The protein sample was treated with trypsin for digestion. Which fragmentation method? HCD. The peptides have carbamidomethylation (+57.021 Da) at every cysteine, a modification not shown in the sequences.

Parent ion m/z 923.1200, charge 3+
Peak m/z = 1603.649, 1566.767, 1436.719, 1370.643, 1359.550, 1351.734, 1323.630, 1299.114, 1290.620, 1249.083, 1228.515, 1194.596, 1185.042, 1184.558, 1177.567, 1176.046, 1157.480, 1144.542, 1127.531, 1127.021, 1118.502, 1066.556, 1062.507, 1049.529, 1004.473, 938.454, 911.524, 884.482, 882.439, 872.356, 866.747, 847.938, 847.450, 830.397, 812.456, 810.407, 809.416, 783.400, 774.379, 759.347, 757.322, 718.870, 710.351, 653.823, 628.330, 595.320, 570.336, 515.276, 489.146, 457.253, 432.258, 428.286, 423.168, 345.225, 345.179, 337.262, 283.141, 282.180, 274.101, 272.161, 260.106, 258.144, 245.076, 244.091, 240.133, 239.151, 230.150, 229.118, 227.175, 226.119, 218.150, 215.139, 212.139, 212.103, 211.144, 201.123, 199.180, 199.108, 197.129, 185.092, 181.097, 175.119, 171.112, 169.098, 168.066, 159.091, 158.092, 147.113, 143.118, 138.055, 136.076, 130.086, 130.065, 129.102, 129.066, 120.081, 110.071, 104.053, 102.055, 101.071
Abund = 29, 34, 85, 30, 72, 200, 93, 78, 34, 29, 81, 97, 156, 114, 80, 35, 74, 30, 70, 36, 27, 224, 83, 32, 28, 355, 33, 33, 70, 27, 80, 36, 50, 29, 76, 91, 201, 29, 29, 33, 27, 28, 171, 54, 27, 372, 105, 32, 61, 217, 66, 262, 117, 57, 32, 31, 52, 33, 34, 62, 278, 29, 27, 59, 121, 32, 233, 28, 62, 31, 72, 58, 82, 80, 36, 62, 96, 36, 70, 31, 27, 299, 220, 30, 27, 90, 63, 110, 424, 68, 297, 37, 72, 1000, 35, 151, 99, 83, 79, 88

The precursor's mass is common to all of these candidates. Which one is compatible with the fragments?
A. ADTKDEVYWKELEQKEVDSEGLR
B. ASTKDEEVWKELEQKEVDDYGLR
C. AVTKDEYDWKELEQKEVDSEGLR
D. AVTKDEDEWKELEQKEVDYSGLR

Candidate D.

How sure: 99%
Interpreted peaks: a2+ at 143.118, y5+ at 595.320, y8+ at 938.454, y1+ at 175.119, Imm-Y at 136.076, internal-TK at 230.150, y9+ at 1066.556, b2+ at 171.112, y7+ at 809.416, y6+ at 710.351, y19++ at 1184.558, y10+ at 1194.596, y11+ at 1323.630, Imm-W at 159.091, Imm-Q at 101.071, y12+ at 1436.719, y17++ at 1062.507, internal-TK-H2O at 212.139, y10-NH3+ at 1177.567, Imm-E at 102.055, y21++ at 1299.114, y18++ iso1 at 1127.531, y4+ at 432.258, y1-NH3+ at 158.092, internal-VT at 201.123, b3+ at 272.161, internal-DEDE at 489.146, y3+ at 345.225, y11-NH3++ at 653.823, y14++ at 847.450, y18++ at 1127.021, y19-NH3++ at 1176.046, y21-NH3++ at 1290.620, b7+ at 759.347, b5+ at 515.276, y9-NH3+ at 1049.529, y13++ at 783.400, y13-H2O++ at 774.379, b5++ at 258.144, internal-EV at 229.118, y12++ at 718.870, internal-DE at 245.076, y18-NH3++ at 1118.502